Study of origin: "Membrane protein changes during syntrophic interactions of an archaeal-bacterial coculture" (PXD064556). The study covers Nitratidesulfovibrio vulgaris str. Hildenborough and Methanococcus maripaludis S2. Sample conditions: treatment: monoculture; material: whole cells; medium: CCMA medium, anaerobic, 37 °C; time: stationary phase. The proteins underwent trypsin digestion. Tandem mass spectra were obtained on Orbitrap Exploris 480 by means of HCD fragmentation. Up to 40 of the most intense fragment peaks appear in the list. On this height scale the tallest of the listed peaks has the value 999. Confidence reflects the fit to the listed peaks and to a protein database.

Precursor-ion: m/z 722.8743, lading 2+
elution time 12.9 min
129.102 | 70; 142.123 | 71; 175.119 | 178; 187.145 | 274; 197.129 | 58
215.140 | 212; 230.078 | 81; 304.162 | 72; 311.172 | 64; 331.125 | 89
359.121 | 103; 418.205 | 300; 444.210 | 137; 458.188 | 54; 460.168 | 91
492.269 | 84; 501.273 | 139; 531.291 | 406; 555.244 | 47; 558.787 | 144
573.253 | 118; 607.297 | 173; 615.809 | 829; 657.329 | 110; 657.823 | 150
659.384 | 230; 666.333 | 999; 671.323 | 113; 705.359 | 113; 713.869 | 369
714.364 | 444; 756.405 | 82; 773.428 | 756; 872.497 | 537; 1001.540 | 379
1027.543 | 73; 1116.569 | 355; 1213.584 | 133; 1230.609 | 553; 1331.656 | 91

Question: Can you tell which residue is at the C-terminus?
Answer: Arginine, i.e. R.

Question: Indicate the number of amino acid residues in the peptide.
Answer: The peptide has 12 residues.

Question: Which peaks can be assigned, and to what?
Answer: y1 at 175.119, y2 at 304.162, y3 at 418.205, y4 at 531.291, y5 at 659.384, y6 at 773.428, y7 at 872.497, y8 at 1001.540, y8^2+ at 501.273, y9 at 1116.569, y9^2+ at 558.787, y10 at 1230.609, y10^2+ at 615.809, y11 at 1331.656, y11^2+ at 666.333, b2 at 215.140, b4 at 444.210, b5 at 573.253, b9 at 1027.543, y6-17 at 756.405, y8-18^2+ at 492.269, y10-17 at 1213.584, y10-17^2+ at 607.297, y11-18^2+ at 657.329, y11-17^2+ at 657.823, b2-18 at 197.129, b3-18 at 311.172, b5-18 at 555.244, a2 at 187.145, parent-18^2+ at 713.869, parent-17^2+ at 714.364, internal-ND at 230.078, internal-TND at 331.125, internal-NDE at 359.121, internal-NDEV at 458.188, internal-TNDE at 460.168

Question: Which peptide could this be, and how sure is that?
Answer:
* LTNDEVNKLNER, 99%

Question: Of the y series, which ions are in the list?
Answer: y1, y2, y3, y4, y5, y6, y7, y8, y9, y10 and y11.

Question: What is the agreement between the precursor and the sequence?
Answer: Theoretical m/z = 722.8732, thus error = +1.6 ppm.

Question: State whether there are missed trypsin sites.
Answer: Yes, 1; the enzyme did not cut after K8.